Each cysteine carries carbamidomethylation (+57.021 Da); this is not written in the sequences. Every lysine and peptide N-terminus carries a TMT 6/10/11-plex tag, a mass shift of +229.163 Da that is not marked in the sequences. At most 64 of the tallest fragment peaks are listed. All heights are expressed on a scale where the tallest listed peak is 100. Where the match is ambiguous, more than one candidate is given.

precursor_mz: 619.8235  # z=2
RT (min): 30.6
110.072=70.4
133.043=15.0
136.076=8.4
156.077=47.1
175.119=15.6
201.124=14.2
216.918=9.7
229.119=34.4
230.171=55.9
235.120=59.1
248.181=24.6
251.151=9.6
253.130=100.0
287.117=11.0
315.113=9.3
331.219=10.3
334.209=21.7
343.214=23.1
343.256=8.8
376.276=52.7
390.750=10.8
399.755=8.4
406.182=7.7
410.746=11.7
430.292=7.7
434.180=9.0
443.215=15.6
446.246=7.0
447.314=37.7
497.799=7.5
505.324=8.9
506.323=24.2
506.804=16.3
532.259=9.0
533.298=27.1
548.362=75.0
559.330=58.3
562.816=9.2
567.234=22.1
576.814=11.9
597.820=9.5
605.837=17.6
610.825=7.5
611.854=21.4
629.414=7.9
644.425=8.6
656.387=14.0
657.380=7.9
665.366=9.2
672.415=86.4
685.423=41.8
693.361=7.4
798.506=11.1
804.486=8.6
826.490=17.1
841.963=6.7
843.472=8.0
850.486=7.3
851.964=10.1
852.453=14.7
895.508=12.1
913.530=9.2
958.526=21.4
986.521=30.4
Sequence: TVEIPGCPH, probability 0.99
Mods: only the fixed ones
Formula: C51[13C]4H88N13[15N]O16S
Bond coverage: 7 of 8
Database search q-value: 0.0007
Source protein: Thyrotropin subunit beta (Tshb, P04652)
Species: Rattus norvegicus
Neutral mass: 1237.632 Da
Cleavage: one end was not made by the enzyme
Identified fragments: {"immonium H": 110.07, "immonium C(cam)": 133.04, "y1": 156.08, "tag ion": 230.17, "y2-H2O": 235.12, "y2": 253.13, "PGC internal": 315.11, "b1": 331.22, "b2": 430.29, "b3": 559.33, "y5": 567.23, "parent-H2O++": 610.83, "b4": 672.42, "b6": 826.49, "a7": 958.53, "b7": 986.52}

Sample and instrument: The analysed material came from Rattus norvegicus. The sample: material: adenohypophysis; multiplexed conditions: negative control and GnRH (gonadorelin) treated. Peptides were generated by digestion with trypsin. Spectra from Q Exactive HF, fragmentation method HCD.